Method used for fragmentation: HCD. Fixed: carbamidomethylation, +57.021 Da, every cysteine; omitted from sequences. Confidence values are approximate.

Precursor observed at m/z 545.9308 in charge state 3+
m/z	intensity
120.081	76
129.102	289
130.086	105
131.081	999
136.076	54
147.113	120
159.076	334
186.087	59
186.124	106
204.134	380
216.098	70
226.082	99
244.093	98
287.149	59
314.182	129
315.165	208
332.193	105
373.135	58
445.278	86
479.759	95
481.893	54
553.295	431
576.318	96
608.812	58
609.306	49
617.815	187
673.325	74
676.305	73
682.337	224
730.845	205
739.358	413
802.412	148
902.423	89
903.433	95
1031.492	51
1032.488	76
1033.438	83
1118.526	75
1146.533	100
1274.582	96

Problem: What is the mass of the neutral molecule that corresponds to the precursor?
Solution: With 1.00728 as the proton mass, (m/z − 1.00728) × 3 = 1634.771 Da.

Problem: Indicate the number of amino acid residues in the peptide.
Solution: It has 14 residues.

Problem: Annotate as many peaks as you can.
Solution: 147.113 [y1]; 204.134 [y2]; 332.193 [y3]; 445.278 [y4]; 576.318 [y5]; 802.412 [y7]; 479.759 [y8(2+)]; 553.295 [y9(2+)]; 617.815 [y10(2+)]; 682.337 [y11(2+)]; 739.358 [y12(2+)]; 159.076 [b2]; 129.102 [y1-H2O]; 130.086 [y1-NH3]; 186.124 [y2-H2O]; 314.182 [y3-H2O]; 315.165 [y3-NH3]; 608.812 [y10-H2O(2+)]; 609.306 [y10-NH3(2+)]; 673.325 [y11-H2O(2+)]; 730.845 [y12-NH3(2+)]; 131.081 [a2]; 186.087 [int. AN]; 216.098 [int. NE-CO]; 226.082 [int. NE-H2O]; 244.093 [int. NE]; 373.135 [int. NEE]; 120.081 [immonium F]

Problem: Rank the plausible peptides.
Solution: SANEEFRPEMLQGK
Assignment confidence: 0.99

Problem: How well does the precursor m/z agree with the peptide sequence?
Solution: m/z calculated: 545.9314. Resulting error: -1.0 ppm.

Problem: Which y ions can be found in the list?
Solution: y1, y2, y3, y4, y5, y7, y8, y9, y10, y11 and y12.